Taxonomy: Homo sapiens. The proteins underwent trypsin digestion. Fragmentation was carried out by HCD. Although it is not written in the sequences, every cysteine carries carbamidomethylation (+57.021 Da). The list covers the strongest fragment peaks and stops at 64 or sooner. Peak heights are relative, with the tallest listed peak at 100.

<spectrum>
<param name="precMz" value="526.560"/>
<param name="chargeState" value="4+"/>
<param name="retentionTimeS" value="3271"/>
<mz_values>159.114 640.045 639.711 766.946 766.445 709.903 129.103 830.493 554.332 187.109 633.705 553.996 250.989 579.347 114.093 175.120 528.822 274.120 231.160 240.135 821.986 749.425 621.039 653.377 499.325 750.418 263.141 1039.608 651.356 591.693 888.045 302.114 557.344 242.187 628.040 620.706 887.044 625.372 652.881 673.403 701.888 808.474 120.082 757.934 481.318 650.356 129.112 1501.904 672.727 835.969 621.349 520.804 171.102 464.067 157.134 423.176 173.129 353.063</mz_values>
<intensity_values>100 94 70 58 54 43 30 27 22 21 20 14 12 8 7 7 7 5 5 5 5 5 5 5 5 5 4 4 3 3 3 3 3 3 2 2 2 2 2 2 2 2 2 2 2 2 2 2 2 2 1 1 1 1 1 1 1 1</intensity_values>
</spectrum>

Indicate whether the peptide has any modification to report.
No, none.

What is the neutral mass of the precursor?
Using (m/z − 1.00728) × 4, the mass is 2102.211 Da.

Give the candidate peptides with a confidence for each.
SVGSIKINFTPRVFPTALR (confidence 0.99)

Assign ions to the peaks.
120.082,imm(F)
159.114,a2
175.120,y1
187.109,b2
242.187,int(IK)
528.822,y9^2+
553.996,y14^3+
554.332,b6-H2O
557.344,y5
579.347,y10^2+
591.693,y15^3+
620.706,y16^3+
621.039,y16^3+ 13C
639.711,y17^3+
640.045,y17^3+ 13C
652.881,y11^2+
672.727,y18^3+
709.903,y12^2+
757.934,y13-NH3^2+
766.445,y13^2+
766.946,y13^2+ 13C
821.986,y14-NH3^2+
830.493,y14^2+
887.044,y15^2+
1039.608,y9-NH3

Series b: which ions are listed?
b2.

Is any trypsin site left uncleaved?
The sequence shows 2: after K6 and R12.